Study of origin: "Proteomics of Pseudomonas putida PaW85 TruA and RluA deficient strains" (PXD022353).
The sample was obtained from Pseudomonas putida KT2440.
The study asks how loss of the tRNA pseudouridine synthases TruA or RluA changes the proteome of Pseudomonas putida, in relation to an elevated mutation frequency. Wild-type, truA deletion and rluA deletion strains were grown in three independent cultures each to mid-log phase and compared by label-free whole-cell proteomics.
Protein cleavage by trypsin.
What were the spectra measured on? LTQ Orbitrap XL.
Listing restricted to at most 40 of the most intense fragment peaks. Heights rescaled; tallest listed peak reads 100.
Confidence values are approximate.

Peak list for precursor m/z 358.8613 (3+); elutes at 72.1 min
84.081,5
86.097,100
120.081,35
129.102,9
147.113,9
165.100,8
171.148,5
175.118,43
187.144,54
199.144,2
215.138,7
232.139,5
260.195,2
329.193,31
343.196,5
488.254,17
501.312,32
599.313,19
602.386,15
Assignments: 175.118 y1+ | 232.139 y2+ | 329.193 y3+ | 165.100 y3++ | 488.254 y8++ | 599.313 b5+ | 86.097 immonium L/I | 120.081 immonium F
Proposed sequence: VLRDDFPGR (0.99)
Molecular formula: C47H75N15O14; Monoisotopic mass: 1073.5618 Da; Bonds covered: 5 of 8; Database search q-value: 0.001; Measured neutral mass: 1073.562 Da; Order not shown by the fragments: L2-D5